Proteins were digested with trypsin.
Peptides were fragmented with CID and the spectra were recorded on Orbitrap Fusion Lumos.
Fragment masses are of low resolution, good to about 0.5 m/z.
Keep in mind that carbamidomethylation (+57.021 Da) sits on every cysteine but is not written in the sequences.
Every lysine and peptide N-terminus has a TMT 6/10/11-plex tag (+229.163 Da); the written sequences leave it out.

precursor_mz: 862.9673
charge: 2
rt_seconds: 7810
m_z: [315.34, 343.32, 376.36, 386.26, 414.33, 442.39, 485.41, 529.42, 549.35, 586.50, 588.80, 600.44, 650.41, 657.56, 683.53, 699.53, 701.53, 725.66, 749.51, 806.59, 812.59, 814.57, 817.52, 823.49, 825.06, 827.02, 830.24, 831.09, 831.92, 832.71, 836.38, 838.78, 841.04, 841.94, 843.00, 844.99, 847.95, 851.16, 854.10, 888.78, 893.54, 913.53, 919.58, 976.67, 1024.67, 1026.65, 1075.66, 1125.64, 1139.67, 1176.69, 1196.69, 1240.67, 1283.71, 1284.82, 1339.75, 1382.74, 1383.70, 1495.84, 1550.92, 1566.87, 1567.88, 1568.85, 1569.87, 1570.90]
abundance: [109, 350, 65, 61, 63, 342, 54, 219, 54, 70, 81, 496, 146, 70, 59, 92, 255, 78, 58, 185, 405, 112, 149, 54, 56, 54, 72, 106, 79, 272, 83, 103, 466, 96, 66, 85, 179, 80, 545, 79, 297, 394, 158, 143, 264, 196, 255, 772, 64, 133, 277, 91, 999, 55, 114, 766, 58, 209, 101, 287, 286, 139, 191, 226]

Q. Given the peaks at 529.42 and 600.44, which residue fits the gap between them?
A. The spacing of 71.02 matches alanine (A), whose residue mass is 71.04.

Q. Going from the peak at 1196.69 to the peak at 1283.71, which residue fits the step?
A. The gap equals 87.02 and corresponds to serine (S), which has a residue mass of 87.03.

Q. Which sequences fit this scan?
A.
1. LVSATMSGVTTCLR [99%]

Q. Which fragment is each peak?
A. 315.34: a_1+ | 343.32: b_1+ | 414.33: a_2+ | 442.39: b_2+ | 529.42: b_3+ | 549.35: y_4+ | 600.44: b_4+ | 650.41: y_5+ | 683.53: b_5-H2O+ | 701.53: b_5+ | 749.51: y_6+ | 806.59: y_7+ | 814.57: b_6-H2O+ | 832.71: b_6+ | 854.10: precursor-H2O++ | 893.54: y_8+ | 919.58: b_7+ | 976.67: b_8+ | 1024.67: y_9+ | 1075.66: b_9+ | 1125.64: y_10+ | 1176.69: b_10+ | 1196.69: y_11+ | 1283.71: y_12+ | 1284.82: y_12+ iso1 | 1382.74: y_13+ | 1383.70: y_13+ iso1 | 1550.92: b_13+

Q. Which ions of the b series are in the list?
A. b1, b2, b3, b4, b5, b6, b7, b8, b9, b10 and b13.

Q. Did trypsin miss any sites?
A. No missed sites.

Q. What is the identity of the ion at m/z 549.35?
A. Ion: y_4+. m/z: 549.35. Corresponds to the last 4 residues (TCLR), charge 1+.